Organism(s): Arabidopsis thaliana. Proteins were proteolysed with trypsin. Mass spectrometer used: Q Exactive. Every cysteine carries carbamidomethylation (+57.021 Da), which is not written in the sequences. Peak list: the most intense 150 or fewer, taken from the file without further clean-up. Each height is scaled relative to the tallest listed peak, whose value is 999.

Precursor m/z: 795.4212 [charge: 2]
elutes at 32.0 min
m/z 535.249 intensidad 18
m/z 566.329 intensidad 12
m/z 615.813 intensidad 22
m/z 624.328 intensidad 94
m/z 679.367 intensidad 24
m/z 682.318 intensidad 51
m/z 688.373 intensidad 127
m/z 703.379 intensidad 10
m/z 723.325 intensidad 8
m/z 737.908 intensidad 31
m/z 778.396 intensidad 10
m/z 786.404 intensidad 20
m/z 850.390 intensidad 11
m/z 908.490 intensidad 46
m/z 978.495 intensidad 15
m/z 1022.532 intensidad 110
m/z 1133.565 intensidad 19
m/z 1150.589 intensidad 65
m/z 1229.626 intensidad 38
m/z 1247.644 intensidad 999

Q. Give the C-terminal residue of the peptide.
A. Arginine (R).

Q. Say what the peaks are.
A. {"535.249": "y5", "682.318": "y6 +F", "908.490": "y8 +II", "1022.532": "y9 +N", "1150.589": "y10 +Q", "1247.644": "y11 +P", "624.328": "y11++", "688.373": "y12++ +K", "737.908": "y13++ +V", "1133.565": "y10-NH3", "1229.626": "y11-H2O", "615.813": "y11-NH3++", "679.367": "y12-H2O++", "566.329": "PQNII internal"}

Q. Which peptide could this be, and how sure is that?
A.
  DVKPQNIIFSEGSR [99%]

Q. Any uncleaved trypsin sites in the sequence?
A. No missed sites.

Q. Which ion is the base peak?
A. mz=1247.644; ion=y11; description=the last 11 residues (PQNIIFSEGSR), charge 1+